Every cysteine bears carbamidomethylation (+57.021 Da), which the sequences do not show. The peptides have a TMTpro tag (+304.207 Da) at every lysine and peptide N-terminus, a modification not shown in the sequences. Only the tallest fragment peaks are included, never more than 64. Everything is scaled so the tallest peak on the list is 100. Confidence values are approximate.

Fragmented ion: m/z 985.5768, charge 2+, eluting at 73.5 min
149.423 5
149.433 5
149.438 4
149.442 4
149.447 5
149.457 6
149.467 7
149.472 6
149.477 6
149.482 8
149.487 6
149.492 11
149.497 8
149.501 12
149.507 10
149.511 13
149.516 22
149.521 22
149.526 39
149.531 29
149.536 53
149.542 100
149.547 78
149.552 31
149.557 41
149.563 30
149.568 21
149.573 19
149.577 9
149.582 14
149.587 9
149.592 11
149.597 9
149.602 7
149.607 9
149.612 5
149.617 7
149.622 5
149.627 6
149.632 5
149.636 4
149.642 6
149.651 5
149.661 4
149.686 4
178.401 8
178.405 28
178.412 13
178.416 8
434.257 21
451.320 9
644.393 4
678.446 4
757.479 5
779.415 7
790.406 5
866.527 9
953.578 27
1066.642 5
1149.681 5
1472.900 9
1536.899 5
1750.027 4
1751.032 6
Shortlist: {"EPLLM(ox)SISTNLK": 0.90}
Elemental formula: C75[13C]14H154N16[15N]4O26S
Mass error: -1.2 ppm
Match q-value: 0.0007
From protein: CCR4-NOT transcription complex subunit 1 (CNOT1, A5YKK6)
Position in protein: 1459-1470
Neutral mass: 1969.139 Da
Interpreted peaks: 953.578: precursor-CH4SO++, 434.257: b1, 1472.900: y11-CH4SO, 866.527: y5, 451.320: y1, 1066.642: y7, 1536.899: y11, 757.479: b4, 1149.681: y8-CH4SO, 678.446: y3, 644.393: b3

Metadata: Sample species: Homo sapiens. The sample: strain: HCT116; material: cell lysate; extract: soluble fraction after 48-58 °C heat gradient; multiplexed treatments: water control, O-acetyl-ADP-ribose, ADP-ribose, nicotinamide, NAD, AMP (1 mM each). The peptides come from proteins digested with trypsin. Acquired on Orbitrap Fusion Lumos with HCD.